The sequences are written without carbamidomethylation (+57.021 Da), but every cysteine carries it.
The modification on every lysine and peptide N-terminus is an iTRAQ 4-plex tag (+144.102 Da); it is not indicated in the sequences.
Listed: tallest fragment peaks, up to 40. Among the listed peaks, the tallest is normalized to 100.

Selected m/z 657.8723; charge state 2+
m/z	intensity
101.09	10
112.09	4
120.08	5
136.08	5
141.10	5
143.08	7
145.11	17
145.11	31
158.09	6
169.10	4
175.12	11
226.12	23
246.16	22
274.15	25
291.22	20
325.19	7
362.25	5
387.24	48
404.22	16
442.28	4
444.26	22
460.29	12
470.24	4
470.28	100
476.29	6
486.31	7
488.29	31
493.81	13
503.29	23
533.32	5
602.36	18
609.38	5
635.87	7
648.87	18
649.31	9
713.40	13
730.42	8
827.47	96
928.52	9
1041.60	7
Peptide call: ELTPQVVSAAR
Match confidence: 99%
Modified residues: only the fixed ones
Formula: C54[13C]3H99N16[15N]O18
Monoisotopic mass: 1313.7425 Da
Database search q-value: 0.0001
From protein: Vinculin (VCL, P18206)
Residues: 670-680
Order not fixed by the main ion series: S8-A9
Identified fragments:
- 112.09: immonium R-NH3
- 143.08: int. AA
- 158.09: y1-NH3
- 175.12: y1
- 226.12: int. PQ
- 246.16: y2
- 274.15: b1
- 325.19: int. PQV
- 387.24: b2
- 404.22: y4
- 460.29: a3
- 470.28: b3-H2O
- 488.29: b3
- 503.29: y5
- 602.36: y6
- 648.87: precursor-H2O++
- 713.40: b5
- 730.42: y7
- 827.47: y8
- 928.52: y9
- 1041.60: y10

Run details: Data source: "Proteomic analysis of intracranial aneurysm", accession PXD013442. Taxonomy: Homo sapiens. Experimental condition: material: brain vessel tissue; groups in itraq mix: control and three intracranial aneurysm subgroups (pooled). The peptides come from proteins digested with trypsin. MS instrument: LTQ Orbitrap | fragmentation: HCD.